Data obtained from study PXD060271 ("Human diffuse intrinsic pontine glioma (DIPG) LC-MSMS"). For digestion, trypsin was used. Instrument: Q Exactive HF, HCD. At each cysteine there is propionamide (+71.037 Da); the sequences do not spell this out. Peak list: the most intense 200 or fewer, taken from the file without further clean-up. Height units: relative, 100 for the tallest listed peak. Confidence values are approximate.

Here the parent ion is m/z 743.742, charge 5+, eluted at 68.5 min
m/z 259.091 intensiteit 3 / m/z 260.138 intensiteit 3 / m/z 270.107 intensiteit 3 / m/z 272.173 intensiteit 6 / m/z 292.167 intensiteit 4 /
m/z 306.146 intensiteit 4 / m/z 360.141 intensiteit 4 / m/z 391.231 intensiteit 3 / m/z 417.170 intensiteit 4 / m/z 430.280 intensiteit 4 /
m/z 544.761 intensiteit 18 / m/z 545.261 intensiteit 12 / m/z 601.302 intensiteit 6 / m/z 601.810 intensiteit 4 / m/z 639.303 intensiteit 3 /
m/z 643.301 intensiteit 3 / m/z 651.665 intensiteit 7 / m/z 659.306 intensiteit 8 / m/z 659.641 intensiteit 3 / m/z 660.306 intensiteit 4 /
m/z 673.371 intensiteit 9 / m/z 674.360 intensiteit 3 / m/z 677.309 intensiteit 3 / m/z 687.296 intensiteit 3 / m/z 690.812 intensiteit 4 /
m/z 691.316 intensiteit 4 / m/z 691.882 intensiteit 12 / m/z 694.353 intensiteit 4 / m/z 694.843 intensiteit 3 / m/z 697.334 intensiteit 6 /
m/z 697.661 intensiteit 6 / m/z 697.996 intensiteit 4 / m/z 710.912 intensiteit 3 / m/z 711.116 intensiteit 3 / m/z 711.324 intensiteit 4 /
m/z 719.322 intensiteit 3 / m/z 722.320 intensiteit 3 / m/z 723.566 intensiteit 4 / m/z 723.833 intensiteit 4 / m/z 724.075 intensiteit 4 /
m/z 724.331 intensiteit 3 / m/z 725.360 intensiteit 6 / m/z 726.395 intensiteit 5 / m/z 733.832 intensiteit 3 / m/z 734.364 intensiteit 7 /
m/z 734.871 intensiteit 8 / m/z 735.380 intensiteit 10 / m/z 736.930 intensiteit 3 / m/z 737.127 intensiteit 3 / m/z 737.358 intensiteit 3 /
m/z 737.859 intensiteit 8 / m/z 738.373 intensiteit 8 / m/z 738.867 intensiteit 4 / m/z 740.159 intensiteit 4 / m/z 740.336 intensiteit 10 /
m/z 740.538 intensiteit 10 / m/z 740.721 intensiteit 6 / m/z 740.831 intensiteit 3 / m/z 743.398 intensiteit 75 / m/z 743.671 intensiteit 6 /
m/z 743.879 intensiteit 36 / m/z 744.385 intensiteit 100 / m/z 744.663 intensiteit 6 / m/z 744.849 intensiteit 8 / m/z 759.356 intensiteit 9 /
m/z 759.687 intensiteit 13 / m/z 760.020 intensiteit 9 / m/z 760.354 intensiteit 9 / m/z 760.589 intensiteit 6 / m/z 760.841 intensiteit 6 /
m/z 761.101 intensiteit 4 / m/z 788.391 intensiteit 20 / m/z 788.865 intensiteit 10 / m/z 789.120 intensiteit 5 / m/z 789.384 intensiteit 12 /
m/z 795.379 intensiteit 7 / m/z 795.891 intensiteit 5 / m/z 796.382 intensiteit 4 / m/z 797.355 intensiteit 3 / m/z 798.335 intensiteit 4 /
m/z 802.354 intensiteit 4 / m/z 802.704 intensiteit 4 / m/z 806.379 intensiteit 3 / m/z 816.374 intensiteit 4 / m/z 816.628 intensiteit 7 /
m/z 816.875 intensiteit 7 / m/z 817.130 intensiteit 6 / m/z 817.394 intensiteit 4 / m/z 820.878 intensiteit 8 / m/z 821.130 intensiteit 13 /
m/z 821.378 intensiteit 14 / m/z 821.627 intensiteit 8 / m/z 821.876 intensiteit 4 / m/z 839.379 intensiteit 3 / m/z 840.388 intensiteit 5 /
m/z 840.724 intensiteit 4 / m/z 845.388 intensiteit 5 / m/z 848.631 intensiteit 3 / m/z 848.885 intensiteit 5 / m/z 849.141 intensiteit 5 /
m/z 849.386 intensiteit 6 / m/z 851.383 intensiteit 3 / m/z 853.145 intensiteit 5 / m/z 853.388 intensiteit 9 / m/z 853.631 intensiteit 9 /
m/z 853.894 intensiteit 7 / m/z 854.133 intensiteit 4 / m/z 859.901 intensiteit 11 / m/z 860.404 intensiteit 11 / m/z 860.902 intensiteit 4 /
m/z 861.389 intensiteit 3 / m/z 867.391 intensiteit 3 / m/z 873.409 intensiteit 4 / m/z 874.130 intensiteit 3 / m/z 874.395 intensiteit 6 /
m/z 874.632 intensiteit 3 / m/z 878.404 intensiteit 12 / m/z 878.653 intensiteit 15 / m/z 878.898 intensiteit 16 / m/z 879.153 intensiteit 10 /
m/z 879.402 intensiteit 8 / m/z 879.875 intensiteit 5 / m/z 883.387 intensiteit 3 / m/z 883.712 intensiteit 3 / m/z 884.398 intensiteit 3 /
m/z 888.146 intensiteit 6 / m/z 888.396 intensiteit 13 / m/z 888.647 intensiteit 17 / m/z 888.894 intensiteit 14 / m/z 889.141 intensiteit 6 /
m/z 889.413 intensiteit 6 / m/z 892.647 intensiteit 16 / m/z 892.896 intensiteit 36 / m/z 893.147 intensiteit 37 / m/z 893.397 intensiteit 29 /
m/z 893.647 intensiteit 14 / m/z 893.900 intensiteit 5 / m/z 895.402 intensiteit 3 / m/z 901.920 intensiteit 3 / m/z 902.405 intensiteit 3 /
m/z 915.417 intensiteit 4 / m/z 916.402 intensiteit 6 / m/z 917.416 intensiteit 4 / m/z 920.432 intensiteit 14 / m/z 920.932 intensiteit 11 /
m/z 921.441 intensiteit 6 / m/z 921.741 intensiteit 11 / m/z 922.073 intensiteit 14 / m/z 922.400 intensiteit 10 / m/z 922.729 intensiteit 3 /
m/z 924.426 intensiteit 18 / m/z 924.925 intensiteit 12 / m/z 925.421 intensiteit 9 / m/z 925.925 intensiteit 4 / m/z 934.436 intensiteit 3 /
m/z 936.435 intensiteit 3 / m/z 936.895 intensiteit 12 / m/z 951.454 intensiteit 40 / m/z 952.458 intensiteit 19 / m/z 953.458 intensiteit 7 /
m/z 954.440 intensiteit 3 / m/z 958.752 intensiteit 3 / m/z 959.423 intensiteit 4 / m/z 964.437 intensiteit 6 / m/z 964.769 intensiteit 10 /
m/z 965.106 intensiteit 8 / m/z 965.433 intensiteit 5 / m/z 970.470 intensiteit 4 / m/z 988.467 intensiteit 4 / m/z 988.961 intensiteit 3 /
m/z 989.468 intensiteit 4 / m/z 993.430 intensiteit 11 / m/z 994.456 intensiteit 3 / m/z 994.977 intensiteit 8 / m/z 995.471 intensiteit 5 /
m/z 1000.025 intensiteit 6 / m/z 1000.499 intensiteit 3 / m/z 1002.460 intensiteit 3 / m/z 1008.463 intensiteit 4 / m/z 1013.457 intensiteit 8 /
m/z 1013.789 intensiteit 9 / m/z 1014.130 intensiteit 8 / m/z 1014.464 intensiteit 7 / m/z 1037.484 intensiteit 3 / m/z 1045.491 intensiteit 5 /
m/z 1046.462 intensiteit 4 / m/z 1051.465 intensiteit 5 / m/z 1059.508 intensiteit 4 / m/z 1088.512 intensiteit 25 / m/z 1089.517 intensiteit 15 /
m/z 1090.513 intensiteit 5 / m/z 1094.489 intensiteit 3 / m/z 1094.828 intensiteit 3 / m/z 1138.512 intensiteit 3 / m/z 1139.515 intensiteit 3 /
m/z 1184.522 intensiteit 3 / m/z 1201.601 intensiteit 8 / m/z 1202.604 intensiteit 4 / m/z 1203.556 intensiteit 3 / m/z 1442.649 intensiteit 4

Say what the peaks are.
b3 at 306.15; internal TEE at 360.14; b4-H2O at 417.17; y4 at 430.28; y9++ at 544.76; y9++ isotope at 545.26; y10++ at 601.30; y17+++ at 659.31; y17+++ isotope at 659.64; y6 at 673.37; b6 at 677.31; y12++ at 694.35; y18+++ at 697.33; b12-H2O++ at 711.32; y13++ at 737.86; y19+++ at 740.34; y20+++ at 759.36; y20+++ isotope at 759.69; y20+++ 2nd isotope at 760.02; y20+++ 3rd isotope at 760.35; y7 at 788.39; y14++ at 795.38; y21+++ at 802.35; b7-H2O at 806.38; y22+++ at 840.39; y22+++ isotope at 840.72; y15-NH3++ at 851.38; y15++ at 859.90; y15++ isotope at 860.40; y15++ 2nd isotope at 860.90; y23+++ at 883.39; y16-H2O++ at 915.42; y24+++ at 921.74; y24+++ isotope at 922.07; y24+++ 2nd isotope at 922.40; y24+++ 3rd isotope at 922.73; y16++ at 924.43; y16++ isotope at 924.93; y16++ 2nd isotope at 925.42; y16++ 3rd isotope at 925.93; b16++ at 934.44; y8 at 951.45; y8 isotope at 952.46; y8 2nd isotope at 953.46; y25+++ at 964.44; y25+++ isotope at 964.77; y25+++ 2nd isotope at 965.11; y25+++ 3rd isotope at 965.43; y17++ at 988.47; y17++ isotope at 988.96; y17++ 2nd isotope at 989.47; y26+++ at 1013.46; y26+++ isotope at 1013.79; y26+++ 2nd isotope at 1014.13; y26+++ 3rd isotope at 1014.46; y18++ at 1045.49; y9 at 1088.51; y9 isotope at 1089.52; y9 2nd isotope at 1090.51; y20++ at 1138.51; y10 at 1201.60; y10 isotope at 1202.60

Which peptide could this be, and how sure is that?
1. FGTEELFKDENEGENKEEDSSVIHYDNEAIAR	99%

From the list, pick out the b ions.
b3, b6 and b16.

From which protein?
Chromodomain-helicase-DNA-binding protein 3 (CHD3, Q12873), residues 1231 to 1262.